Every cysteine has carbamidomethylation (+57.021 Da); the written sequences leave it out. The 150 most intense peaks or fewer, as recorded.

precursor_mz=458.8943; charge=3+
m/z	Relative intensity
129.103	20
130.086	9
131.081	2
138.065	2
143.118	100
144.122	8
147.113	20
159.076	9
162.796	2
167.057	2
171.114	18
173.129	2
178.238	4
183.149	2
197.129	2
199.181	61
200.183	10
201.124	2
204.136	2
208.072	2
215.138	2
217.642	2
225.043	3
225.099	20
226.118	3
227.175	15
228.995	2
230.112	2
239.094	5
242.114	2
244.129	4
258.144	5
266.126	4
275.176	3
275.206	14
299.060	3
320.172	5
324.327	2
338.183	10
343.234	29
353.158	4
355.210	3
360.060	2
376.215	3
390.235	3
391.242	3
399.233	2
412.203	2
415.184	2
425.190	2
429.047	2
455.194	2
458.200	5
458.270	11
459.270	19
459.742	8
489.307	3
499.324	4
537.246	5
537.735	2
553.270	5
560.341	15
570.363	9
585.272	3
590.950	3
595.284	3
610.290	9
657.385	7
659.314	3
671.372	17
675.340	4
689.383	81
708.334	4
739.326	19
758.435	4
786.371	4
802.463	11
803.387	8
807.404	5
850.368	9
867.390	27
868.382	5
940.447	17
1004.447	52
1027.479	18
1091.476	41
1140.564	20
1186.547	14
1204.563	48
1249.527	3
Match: GLLSHQESM[Oxidation]TQK - 99%
Chemical formula: C56H95N17O21S
Calculated mass: 1373.6609 Da
Intensity explained: 63%
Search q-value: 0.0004
Observed mass: 1373.661 Da
Peptide ends: one end was not made by the enzyme
Assigned peaks: 147.113 (y(1)); 275.176 (y(2)); 376.215 (y(3)); 610.290 (y(5)); 739.326 (y(6)); 867.390 (y(7)); 1004.447 (y(8)); 1091.476 (y(9)); 1204.563 (y(10)); 659.314 (y(11)^2); 171.114 (b(2)); 129.103 (y(1)-18); 130.086 (y(1)-17); 258.144 (y(2)-17); 803.387 (y(7)-64); 850.368 (y(7)-17); 425.190 (y(7)-18^2); 940.447 (y(8)-64); 1027.479 (y(9)-64); 537.246 (y(9)-18^2); 537.735 (y(9)-17^2); 1140.564 (y(10)-64); 1186.547 (y(10)-18); 143.118 (a(2)); 173.129 (internal LS-28); 199.181 (internal LL-28); 201.124 (internal LS); 225.099 (internal SH); 227.175 (internal LL); 230.112 (internal TQ); 266.126 (internal HQ); 320.172 (internal LSH-18); 338.183 (internal LSH); 353.158 (internal SHQ); 144.122 (a(2) 13C); 200.183 (internal LL-28 13C)

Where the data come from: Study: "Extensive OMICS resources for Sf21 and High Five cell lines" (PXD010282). The study's record names Spodoptera frugiperda and Trichoplusia ni. Recorded for this sample: strain: High Five; material: cells; extract: tryptic peptides, high pH reversed-phase prefractionated; method: MaxQuant Andromeda peak list, HCD FTMS. Enzyme: trypsin. Processing: isotope clusters collapsed and converted to charge 1; other peaks left as measured.